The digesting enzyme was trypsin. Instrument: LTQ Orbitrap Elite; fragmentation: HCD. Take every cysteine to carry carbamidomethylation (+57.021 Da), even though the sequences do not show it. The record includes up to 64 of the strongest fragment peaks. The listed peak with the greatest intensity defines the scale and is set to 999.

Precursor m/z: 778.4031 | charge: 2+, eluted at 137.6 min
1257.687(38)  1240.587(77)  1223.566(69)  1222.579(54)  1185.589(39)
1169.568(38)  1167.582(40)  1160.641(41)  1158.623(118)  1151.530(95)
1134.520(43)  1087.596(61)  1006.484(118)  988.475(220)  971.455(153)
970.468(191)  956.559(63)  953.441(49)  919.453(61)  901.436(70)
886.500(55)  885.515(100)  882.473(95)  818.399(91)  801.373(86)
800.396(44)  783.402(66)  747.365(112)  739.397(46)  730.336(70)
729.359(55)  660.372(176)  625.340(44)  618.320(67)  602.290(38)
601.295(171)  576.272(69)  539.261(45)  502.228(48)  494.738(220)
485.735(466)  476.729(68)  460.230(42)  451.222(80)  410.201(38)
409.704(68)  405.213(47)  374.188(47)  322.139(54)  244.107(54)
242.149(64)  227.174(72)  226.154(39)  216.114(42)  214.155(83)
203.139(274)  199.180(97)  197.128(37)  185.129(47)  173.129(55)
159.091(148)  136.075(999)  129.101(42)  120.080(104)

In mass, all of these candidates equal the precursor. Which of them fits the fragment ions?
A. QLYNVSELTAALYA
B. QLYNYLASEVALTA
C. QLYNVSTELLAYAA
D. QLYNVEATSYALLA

Answer: D
In terms of matched b and y ions, the counts are 3 for A, 2 for B, 3 for C and 9 for D.

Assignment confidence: 99%
Peaks accounted for: 203.139 -> y2, 242.149 -> b2, 405.213 -> b3, 618.320 -> b5, 747.365 -> b6, 818.399 -> b7, 919.453 -> b8, 1006.484 -> b9, 1240.587 -> b11, 185.129 -> y2-H2O, 502.228 -> b4-NH3, 601.295 -> b5-NH3, 729.359 -> b6-H2O, 730.336 -> b6-NH3, 800.396 -> b7-H2O, 801.373 -> b7-NH3, 901.436 -> b8-H2O, 988.475 -> b9-H2O, 1151.530 -> b10-H2O, 1222.579 -> b11-H2O, 1223.566 -> b11-NH3, 214.155 -> a2, 199.180 -> int(LL-CO), 227.174 -> int(LL), 322.139 -> int(SYA), 136.075 -> imm. Y